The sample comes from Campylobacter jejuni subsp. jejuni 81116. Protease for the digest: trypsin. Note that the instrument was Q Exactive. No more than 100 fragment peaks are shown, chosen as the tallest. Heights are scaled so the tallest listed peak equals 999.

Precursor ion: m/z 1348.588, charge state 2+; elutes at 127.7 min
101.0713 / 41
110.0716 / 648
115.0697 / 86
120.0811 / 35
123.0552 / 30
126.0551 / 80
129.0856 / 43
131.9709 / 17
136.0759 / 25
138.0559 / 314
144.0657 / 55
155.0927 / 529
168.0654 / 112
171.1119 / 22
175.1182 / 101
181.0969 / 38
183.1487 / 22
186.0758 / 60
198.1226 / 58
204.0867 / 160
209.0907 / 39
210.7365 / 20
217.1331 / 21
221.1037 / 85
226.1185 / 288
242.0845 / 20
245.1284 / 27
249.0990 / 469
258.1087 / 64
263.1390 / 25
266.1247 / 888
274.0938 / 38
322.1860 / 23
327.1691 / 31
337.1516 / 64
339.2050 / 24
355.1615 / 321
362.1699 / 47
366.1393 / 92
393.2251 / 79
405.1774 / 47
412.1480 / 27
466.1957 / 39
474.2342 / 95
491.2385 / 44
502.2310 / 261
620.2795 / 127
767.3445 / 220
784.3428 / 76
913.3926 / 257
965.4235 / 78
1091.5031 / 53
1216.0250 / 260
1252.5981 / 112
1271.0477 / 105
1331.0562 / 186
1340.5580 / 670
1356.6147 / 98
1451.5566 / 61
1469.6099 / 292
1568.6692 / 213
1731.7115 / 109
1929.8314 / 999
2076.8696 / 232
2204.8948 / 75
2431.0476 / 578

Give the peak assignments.
y1 +R (175.12), y2 +F (322.19), y3 +A (393.23), y6 +IC(+45.99)E (784.34), y7 +E (913.39), y11 (1340.56), y12 +E (1469.61), y13 +V (1568.67), y14 +Y (1731.71), y16 +PT (1929.83), y16++ (965.42), y17 +F (2076.87), y20 +PQE (2431.05), y20++ (1216.03), b2 +HQ (266.12), b4 +PQ (491.24), b5 +E (620.28), b6 +F (767.34), b11 (1356.61), y21-H2O++ (1271.05), b2-NH3 (249.10), int(QP-CO) (198.12), int(FP-CO) (217.13), int(QP) (226.12), int(FP) (245.13), int(QE) (258.11), int(YV) (263.14), int(PQE-H2O) (337.15), int(PQE) (355.16), int(PTY) (362.17), int(QEF) (405.18), int(PQEF) (502.23), Imm-Q (101.07), Imm-H (110.07), Imm-F (120.08), Imm-Y (136.08)

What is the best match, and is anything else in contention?
HQPQEFPTYVEPTNDEIC(+45.99)EAFR
Estimated probability: 0.99

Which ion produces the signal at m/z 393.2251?
m/z 393.2251 is y3: the last 3 residues (AFR), charge 1+.

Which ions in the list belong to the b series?
b2, b4, b5, b6 and b11.

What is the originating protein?
Vitamin D-binding protein (GC, Q3MHN5, Bos taurus), residues 128 to 149.